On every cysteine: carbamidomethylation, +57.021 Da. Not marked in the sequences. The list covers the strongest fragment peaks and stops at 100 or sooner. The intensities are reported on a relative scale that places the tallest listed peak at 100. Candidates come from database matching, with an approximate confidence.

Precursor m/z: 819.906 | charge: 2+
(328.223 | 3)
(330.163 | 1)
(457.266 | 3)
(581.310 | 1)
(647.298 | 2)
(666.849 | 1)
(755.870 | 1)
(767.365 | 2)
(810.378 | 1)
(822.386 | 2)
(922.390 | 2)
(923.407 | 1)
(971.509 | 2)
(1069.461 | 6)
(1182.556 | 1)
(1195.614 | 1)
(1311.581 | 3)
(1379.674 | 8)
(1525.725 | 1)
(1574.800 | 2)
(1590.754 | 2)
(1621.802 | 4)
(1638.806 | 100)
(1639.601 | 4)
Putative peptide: LK[hydroxyisobutyryl]EIFM[Oxidation]QVEDER (prob. 0.40)
Precursor neutral mass: 1637.797 Da
Peak annotations: 647.298 y5, 922.390 y7, 1069.461 y8, 1182.556 y9, 1311.581 y10, 1525.725 y11, 328.223 b2, 457.266 b3, 1638.806 parent

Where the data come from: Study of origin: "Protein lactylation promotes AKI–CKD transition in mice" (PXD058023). The sample comes from Mus musculus. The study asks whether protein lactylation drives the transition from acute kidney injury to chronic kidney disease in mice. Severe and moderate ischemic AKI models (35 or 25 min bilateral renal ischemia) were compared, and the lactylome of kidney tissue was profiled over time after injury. Recorded for this sample: material: kidney. Enzyme used for proteolysis: trypsin. Mass spectrometer used: timsTOF Pro. These are deconvoluted peaks, so an ion of higher charge, the precursor included, can appear at its 1+ m/z.